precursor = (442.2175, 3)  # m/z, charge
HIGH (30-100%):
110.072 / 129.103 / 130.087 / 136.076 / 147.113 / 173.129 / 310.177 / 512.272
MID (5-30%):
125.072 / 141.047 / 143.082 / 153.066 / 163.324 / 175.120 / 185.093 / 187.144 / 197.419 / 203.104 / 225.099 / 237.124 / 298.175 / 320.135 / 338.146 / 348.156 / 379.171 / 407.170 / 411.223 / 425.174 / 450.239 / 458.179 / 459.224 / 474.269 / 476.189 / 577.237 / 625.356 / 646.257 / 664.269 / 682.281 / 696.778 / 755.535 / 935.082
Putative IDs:
  EAHSSTSITTYK: confident, 99%
Theoretical neutral mass: 1323.6307 Da
Backbone bonds with an ion: 7 of 11
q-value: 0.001
Source protein: ATP synthase F0 (SMACR_00759, A0A8S8ZV72)
Protein's organism: Sordaria macrospora
Residues whose order the peaks leave open: E1-H3, S5-S7
Marked peaks: 110.072 = imm. H | 129.103 = y1-H2O | 130.087 = y1-NH3 | 136.076 = imm. Y | 147.113 = y1 | 185.093 = int. TT-H2O | 203.104 = int. TT | 225.099 = int. HS | 310.177 = y2 | 320.135 = b3-H2O | 338.146 = b3 | 407.170 = b4-H2O | 411.223 = y3 | 425.174 = b4 | 512.272 = y4 | 625.356 = y5 | 682.281 = b7-H2O

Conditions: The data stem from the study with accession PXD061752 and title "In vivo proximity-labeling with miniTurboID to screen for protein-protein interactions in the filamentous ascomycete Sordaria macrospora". Sample species: Sordaria macrospora. Mycelium grown 3 days in BMM, biotin pulse; lysis, Strep-Tactin affinity capture of biotinylated proteins, SDS-PAGE, in-gel trypsin digestion, C18 StageTips; nanoLC C18 on Q Exactive HF, data-dependent top10 HCD; MaxQuant LFQ. Sample conditions: material: mycelium, biotin affinity-enriched proteins; medium: Biomalt maize medium. Digestion was done with trypsin. Run on Q Exactive HF. Peaks come from MaxQuant's processed lists, in which most multiply charged fragments are given as 1+.